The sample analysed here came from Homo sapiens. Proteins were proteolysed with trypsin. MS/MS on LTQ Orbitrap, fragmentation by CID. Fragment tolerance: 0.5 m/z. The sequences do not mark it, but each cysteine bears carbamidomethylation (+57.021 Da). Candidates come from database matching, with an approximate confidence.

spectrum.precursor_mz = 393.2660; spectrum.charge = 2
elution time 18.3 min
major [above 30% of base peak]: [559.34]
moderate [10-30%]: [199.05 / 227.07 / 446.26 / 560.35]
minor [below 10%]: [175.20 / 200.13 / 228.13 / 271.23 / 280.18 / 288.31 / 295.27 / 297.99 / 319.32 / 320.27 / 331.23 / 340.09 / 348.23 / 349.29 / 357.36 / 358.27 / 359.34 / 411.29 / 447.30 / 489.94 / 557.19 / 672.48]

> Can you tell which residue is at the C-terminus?
R = arginine.

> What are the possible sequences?
1) LLLASLR, probability 99%

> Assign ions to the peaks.
199.05 (a2); 227.07 (b2); 280.18 (y5^2+); 340.09 (b3); 357.36 (y3-H2O); 358.27 (y3-NH3); 446.26 (y4); 447.30 (y4 13C); 559.34 (y5); 560.35 (y5 13C); 672.48 (y6)

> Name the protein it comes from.
Thrombospondin-1 (THBS1, P07996), residues 89 to 95.

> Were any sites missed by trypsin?
It has none.

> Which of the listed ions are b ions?
b2 and b3.